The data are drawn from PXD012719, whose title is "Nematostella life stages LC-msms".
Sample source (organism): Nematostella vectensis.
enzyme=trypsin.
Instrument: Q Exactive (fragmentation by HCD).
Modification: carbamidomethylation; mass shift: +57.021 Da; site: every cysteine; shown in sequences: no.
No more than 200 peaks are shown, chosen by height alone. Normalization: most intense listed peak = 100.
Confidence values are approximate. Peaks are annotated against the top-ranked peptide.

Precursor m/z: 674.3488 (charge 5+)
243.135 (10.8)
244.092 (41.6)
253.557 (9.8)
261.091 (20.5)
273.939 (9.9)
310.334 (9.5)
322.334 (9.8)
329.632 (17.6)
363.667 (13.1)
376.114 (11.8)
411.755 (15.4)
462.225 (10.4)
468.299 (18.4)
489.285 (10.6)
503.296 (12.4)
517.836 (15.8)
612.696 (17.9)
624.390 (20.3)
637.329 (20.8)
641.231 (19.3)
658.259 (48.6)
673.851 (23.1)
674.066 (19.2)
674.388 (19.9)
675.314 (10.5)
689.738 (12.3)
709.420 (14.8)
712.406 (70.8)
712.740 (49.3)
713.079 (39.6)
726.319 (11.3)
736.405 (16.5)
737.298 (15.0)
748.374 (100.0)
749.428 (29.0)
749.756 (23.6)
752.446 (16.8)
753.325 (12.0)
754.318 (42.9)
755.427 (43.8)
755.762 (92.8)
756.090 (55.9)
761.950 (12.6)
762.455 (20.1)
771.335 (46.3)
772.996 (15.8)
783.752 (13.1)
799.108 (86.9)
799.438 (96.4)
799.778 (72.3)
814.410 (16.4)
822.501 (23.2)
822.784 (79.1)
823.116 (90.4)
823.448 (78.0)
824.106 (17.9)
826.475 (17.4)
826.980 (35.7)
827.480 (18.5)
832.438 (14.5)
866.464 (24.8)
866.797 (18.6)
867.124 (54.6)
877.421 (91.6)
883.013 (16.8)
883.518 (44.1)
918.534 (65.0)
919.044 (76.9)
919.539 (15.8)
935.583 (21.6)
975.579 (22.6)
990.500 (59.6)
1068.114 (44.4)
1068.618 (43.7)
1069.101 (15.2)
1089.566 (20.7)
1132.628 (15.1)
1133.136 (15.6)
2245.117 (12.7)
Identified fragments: 624.390 = y5 | 752.446 = y6 | 761.950 = y13(2+) | 826.475 = y14(2+) | 883.013 = y15(2+) | 918.534 = y16(2+) | 612.696 = y16(3+) | 1068.114 = y19(2+) | 712.406 = y19(3+) | 1132.628 = y20(2+) | 755.427 = y20(3+) | 799.108 = y21(3+) | 822.784 = y22(3+) | 866.464 = y23(3+) | 244.092 = b2 | 658.259 = b6 | 771.335 = b7 | 641.231 = b6-NH3 | 753.325 = b7-H2O | 754.318 = b7-NH3 | 243.135 = int. LE | 261.091 = int. ME | 376.114 = int. MED | 712.740 = y19(3+) M+1 | 713.079 = y19(3+) M+2 | 755.762 = y20(3+) M+1 | 756.090 = y20(3+) M+2 | 762.455 = y13(2+) M+1 | 799.438 = y21(3+) M+1 | 799.778 = y21(3+) M+2 | 823.116 = y22(3+) M+1 | 823.448 = y22(3+) M+2 | 866.797 = y23(3+) M+1 | 867.124 = y23(3+) M+2 | 919.044 = y16(2+) M+1 | 919.539 = y16(2+) M+2 | 1068.618 = y19(2+) M+1 | 1133.136 = y20(2+) M+1
Peptide call: DQWGNGLMAMEDALALEKEILSSLQALHRK
Match probability: 0.90
Close rivals: none found
Precursor mass error: +0.4 ppm
Explained intensity: 64%
Backbone bonds with an ion: 13 of 29
From protein: Ferritin (NEMVEDRAFT_v1g123261, A7SM22)
Location: 79-108
Neutral mass: 3366.708 Da